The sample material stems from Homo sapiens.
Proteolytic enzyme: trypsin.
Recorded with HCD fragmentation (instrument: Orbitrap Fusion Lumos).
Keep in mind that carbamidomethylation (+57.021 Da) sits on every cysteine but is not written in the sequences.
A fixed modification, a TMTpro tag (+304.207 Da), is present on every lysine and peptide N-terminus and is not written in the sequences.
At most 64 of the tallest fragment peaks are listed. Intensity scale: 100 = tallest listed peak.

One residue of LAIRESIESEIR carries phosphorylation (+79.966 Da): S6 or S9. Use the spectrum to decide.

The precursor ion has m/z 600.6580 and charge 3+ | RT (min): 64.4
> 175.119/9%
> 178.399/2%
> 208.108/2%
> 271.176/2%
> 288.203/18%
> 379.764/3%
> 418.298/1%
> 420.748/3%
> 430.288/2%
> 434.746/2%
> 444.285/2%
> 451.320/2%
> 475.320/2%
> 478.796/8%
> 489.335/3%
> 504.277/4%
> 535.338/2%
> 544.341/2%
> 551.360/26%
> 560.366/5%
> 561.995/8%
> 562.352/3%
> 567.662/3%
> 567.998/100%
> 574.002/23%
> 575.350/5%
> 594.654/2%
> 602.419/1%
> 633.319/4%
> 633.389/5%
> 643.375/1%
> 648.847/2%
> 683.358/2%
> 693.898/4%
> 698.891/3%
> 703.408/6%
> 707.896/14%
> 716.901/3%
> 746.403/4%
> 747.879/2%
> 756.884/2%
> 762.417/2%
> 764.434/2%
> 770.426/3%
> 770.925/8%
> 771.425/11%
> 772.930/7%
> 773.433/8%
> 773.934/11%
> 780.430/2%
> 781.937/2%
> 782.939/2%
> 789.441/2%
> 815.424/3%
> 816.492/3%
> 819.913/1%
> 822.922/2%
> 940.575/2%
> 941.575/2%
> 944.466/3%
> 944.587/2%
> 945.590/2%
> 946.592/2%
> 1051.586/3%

So it is S6: LAIRES[Phospho]IESEIR. Evidence: y4 at 504.277, y5 at 633.319 and y6 at 746.403. Fits S6. Does not fit S9.

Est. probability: 0.99
Fragment matches:
- y1, 175.119
- y2-NH3, 271.176
- y2, 288.203
- b4^2+, 379.764
- b1, 418.298
- b5^2+, 444.285
- b6-H3PO4^2+, 478.796
- b2, 489.335
- y4, 504.277
- b7-H3PO4^2+, 535.338
- precursor-H3PO4^3+, 567.998
- precursor-H2O^3+, 594.654
- b3, 602.419
- y5, 633.319
- b9-H3PO4^2+, 643.375
- b8^2+, 648.847
- b9-H2O^2+, 683.358
- b10-H3PO4^2+, 707.896
- y6, 746.403
- b10-H2O^2+, 747.879
- b10^2+, 756.884
- b11-H3PO4^2+, 764.434
- y7-H3PO4, 815.424
- y8-H3PO4, 944.466